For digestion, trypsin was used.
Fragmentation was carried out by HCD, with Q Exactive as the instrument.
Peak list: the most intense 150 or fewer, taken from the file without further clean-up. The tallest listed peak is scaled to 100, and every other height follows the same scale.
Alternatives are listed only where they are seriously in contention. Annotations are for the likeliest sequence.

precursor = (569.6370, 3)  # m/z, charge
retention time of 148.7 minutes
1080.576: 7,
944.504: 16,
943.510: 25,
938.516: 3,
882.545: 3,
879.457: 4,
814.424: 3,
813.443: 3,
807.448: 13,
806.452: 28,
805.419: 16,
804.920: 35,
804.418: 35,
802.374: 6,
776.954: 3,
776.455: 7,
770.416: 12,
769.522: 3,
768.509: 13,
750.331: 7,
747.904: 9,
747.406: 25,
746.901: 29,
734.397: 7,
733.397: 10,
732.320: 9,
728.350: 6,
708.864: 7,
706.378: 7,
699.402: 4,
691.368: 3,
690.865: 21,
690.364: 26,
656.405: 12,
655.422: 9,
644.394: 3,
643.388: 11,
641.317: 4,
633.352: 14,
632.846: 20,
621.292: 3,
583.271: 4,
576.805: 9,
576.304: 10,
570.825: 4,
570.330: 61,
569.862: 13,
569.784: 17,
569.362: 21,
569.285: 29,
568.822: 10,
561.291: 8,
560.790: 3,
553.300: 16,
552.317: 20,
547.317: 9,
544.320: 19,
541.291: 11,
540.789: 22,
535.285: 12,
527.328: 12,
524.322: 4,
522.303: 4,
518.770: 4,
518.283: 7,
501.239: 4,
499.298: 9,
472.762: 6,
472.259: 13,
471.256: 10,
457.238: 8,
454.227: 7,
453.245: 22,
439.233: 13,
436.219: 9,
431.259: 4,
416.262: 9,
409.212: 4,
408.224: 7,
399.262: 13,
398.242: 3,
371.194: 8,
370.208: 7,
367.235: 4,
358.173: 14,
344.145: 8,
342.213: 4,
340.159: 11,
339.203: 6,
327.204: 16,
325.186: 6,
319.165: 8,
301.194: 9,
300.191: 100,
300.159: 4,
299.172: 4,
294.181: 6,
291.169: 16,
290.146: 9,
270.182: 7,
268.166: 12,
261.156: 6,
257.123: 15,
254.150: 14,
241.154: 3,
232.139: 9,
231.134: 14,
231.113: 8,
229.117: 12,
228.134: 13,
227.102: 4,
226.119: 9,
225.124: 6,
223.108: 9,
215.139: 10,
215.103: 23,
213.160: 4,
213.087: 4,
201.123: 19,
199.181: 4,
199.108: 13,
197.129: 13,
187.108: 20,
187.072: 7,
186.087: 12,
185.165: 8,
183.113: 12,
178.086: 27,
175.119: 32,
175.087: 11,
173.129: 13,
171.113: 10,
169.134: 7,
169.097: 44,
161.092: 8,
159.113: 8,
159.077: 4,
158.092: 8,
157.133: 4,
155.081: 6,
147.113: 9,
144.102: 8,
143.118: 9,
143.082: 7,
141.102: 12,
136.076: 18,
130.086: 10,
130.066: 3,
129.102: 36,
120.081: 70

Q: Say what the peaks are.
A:
136.076: imm Y
158.092: y1-NH3
175.119: y1
187.108: a2
215.103: b2
299.172: int VQA
300.159: int DLA
300.191: a3
301.194: a3+i
344.145: int DLD
370.208: int QALG
416.262: y4
472.259: y8²⁺
472.762: y8²⁺+i
540.789: y9²⁺
541.291: y9²⁺+i
544.320: y5
576.304: y10²⁺
576.805: y10²⁺+i
632.846: y11²⁺
633.352: y11²⁺+i
643.388: y6
644.394: y6+i
690.364: y12²⁺
690.865: y12²⁺+i
691.368: y12²⁺+2i
746.901: y13²⁺
747.406: y13²⁺+i
747.904: y13²⁺+2i
804.418: y14²⁺
804.920: y14²⁺+i
805.419: y14²⁺+2i
806.452: y7
807.448: y7+i
943.510: y8
944.504: y8+i
1080.576: y9

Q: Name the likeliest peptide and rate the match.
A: VDLDLAHHYVQALGR, probability 99%

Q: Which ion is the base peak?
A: That peak, m/z 300.191, is a3: the first 3 residues (VDL), charge 1+, minus CO.